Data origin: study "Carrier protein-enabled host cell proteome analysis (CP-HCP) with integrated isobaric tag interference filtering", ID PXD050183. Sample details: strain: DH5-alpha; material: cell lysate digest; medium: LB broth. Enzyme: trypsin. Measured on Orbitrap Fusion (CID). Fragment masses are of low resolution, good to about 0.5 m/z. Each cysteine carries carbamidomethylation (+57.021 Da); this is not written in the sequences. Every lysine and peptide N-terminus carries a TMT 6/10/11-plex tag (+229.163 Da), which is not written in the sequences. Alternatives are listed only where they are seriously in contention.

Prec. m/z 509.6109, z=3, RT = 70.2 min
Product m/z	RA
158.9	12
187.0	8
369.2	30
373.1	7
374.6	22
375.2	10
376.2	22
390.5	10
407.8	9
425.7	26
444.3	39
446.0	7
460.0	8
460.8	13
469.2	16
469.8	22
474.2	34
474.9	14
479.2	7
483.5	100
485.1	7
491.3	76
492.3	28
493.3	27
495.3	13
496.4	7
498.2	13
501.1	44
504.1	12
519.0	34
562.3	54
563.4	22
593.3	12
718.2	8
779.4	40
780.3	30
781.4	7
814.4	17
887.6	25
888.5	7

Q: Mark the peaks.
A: [(376.2, "y1"), (491.3, "y2"), (562.3, "y3"), (374.6, "y4^2+"), (446.0, "b2"), (593.3, "b3"), (779.4, "b4"), (390.5, "b4^2+"), (483.5, "b5^2+"), (519.0, "b6^2+"), (474.2, "b5-H2O^2+ or y2-NH3"), (158.9, "imm. W"), (492.3, "y2 iso1"), (563.4, "y3 iso1")]

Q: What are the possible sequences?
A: DTFWWADK
Conf.: 99%

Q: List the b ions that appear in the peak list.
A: b2, b3, b4, b5 and b6.